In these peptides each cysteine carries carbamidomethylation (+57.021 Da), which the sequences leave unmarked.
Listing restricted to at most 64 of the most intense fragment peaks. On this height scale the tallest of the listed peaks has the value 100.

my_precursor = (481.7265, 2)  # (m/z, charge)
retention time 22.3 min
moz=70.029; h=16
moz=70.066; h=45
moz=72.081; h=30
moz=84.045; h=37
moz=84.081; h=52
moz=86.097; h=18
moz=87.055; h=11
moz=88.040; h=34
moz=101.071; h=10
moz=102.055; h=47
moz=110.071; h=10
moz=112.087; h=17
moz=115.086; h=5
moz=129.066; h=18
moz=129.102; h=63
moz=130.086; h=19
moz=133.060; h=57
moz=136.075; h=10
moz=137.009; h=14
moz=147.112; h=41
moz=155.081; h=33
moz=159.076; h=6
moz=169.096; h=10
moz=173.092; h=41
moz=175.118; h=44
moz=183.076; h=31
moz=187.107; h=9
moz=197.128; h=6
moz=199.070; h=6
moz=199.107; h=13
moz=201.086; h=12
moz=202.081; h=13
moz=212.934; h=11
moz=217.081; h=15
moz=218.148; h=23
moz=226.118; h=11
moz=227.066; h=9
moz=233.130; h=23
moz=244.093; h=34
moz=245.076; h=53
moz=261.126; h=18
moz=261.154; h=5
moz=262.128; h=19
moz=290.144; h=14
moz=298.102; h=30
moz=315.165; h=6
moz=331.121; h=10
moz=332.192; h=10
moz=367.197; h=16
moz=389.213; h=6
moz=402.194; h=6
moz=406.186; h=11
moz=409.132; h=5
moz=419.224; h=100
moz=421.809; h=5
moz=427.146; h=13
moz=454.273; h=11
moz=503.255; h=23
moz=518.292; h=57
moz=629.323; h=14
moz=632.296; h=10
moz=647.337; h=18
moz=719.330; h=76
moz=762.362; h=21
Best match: EADEVSNAK 99%
Theoretical neutral mass: 961.4353 Da | Mass error: +3.3 ppm | Cleavages seen: 7 of 8 | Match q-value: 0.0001 | Stretches of unproven order: E1-A2
Fragment ions:
moz=70.029; h=16; assignment=n/a
moz=70.066; h=45; assignment=n/a
moz=72.081; h=30; assignment=imm V
moz=84.045; h=37; assignment=imm E-18
moz=84.081; h=52; assignment=imm K-17
moz=86.097; h=18; assignment=n/a
moz=87.055; h=11; assignment=imm N
moz=88.040; h=34; assignment=imm D
moz=101.071; h=10; assignment=n/a
moz=102.055; h=47; assignment=a1
moz=110.071; h=10; assignment=n/a
moz=112.087; h=17; assignment=n/a
moz=115.086; h=5; assignment=n/a
moz=129.066; h=18; assignment=n/a
moz=129.102; h=63; assignment=y1-18
moz=130.086; h=19; assignment=y1-17
moz=133.060; h=57; assignment=n/a
moz=136.075; h=10; assignment=n/a
moz=137.009; h=14; assignment=n/a
moz=147.112; h=41; assignment=y1
moz=155.081; h=33; assignment=n/a
moz=159.076; h=6; assignment=n/a
moz=169.096; h=10; assignment=n/a
moz=173.092; h=41; assignment=a2
moz=175.118; h=44; assignment=n/a
moz=183.076; h=31; assignment=b2-18
moz=187.107; h=9; assignment=n/a
moz=197.128; h=6; assignment=n/a
moz=199.070; h=6; assignment=n/a
moz=199.107; h=13; assignment=n/a
moz=201.086; h=12; assignment=b2
moz=202.081; h=13; assignment=n/a
moz=212.934; h=11; assignment=n/a
moz=217.081; h=15; assignment=n/a
moz=218.148; h=23; assignment=y2
moz=226.118; h=11; assignment=n/a
moz=227.066; h=9; assignment=n/a
moz=233.130; h=23; assignment=n/a
moz=244.093; h=34; assignment=n/a
moz=245.076; h=53; assignment=n/a
moz=261.126; h=18; assignment=n/a
moz=261.154; h=5; assignment=n/a
moz=262.128; h=19; assignment=n/a
moz=290.144; h=14; assignment=n/a
moz=298.102; h=30; assignment=b3-18
moz=315.165; h=6; assignment=y3-17
moz=331.121; h=10; assignment=n/a
moz=332.192; h=10; assignment=y3
moz=367.197; h=16; assignment=n/a
moz=389.213; h=6; assignment=n/a
moz=402.194; h=6; assignment=y4-17
moz=406.186; h=11; assignment=n/a
moz=409.132; h=5; assignment=n/a
moz=419.224; h=100; assignment=y4
moz=421.809; h=5; assignment=n/a
moz=427.146; h=13; assignment=b4-18
moz=454.273; h=11; assignment=n/a
moz=503.255; h=23; assignment=n/a
moz=518.292; h=57; assignment=y5
moz=629.323; h=14; assignment=y6-18
moz=632.296; h=10; assignment=n/a
moz=647.337; h=18; assignment=y6
moz=719.330; h=76; assignment=n/a
moz=762.362; h=21; assignment=y7

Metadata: Species listed for the study: Macaca mulatta and Rattus norvegicus. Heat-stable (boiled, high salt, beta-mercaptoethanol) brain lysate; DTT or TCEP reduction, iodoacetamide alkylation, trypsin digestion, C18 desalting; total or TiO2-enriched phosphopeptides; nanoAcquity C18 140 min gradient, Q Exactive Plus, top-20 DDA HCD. Conditions of this sample: material: dorsolateral prefrontal cortex; time: 28.6 years of age; age group: aged; extract: heat-stable fraction, total lysate (unenriched). Enzymatic digestion was performed using trypsin.